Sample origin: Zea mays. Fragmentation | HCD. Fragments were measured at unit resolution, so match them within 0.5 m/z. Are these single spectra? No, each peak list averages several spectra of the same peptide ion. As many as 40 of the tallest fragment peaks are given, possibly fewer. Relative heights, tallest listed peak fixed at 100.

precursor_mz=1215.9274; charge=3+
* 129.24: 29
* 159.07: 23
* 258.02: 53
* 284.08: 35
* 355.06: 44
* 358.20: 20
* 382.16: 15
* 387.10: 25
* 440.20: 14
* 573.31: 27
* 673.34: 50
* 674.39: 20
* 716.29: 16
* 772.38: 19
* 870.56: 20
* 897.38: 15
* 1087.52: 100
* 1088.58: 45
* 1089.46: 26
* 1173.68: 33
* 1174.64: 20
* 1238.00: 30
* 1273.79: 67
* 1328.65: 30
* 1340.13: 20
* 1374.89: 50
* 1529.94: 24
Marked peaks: 673.34 y7, 772.38 y8 +V, 387.10 y8^2+, 1087.52 y11 +PSM, 1173.68 y22^2+, 1273.79 y24^2+ +AE, 1340.13 y25^2+ +M, 1374.89 y26^2+ +A, 897.38 b7, 129.24 y1-18, 716.29 b6-18, 258.02 a2, 1328.65 y13 or b23^2+, 159.07 imm(W), 674.39 y7 iso1, 1088.58 y11 iso1
ID: VWAETFYAMAENN[Deamidated]VMFEGILLKPSMVTPGAEAK (45%); or VWAETFYAMAEN[Deamidated]NVMFEGILLKPSMVTPGAEAK (45%)
The doubt is over which residue is modified.